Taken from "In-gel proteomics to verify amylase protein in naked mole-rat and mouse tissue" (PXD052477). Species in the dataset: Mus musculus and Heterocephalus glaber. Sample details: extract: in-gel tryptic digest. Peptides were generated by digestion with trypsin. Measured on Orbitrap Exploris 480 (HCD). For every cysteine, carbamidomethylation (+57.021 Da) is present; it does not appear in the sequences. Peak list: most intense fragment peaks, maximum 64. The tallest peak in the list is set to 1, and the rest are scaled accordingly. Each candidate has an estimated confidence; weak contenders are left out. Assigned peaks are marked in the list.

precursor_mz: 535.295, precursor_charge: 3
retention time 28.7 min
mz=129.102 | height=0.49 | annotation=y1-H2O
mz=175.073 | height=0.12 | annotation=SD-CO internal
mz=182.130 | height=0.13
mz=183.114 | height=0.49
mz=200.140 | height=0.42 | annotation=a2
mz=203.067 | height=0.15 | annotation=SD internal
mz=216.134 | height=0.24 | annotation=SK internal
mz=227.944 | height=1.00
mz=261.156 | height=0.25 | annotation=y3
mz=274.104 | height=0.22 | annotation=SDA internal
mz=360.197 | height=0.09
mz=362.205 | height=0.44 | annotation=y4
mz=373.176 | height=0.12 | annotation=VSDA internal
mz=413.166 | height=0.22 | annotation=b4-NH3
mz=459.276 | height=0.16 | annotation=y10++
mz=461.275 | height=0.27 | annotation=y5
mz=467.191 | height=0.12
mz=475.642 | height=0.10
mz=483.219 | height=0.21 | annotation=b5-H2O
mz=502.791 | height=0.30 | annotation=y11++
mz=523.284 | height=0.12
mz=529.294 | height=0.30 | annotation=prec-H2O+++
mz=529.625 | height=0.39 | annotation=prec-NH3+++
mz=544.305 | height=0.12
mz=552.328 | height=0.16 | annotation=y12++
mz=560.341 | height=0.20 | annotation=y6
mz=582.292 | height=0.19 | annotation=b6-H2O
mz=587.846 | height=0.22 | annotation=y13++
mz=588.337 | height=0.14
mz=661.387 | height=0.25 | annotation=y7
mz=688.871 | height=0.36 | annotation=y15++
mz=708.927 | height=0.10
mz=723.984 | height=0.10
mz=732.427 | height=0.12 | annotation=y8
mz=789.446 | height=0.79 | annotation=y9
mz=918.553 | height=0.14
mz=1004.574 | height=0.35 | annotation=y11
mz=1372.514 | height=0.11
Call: QVSDAVSKGATVVTGGK (prob. 0.99)
Chemical formula: C67H118N20O25
Matched intensity: 72%
Backbone bonds with an ion: 12 of 16
Neutral mass: 1602.863 Da
Order taken from the database: Q1-V2, S3-D4, G15-K17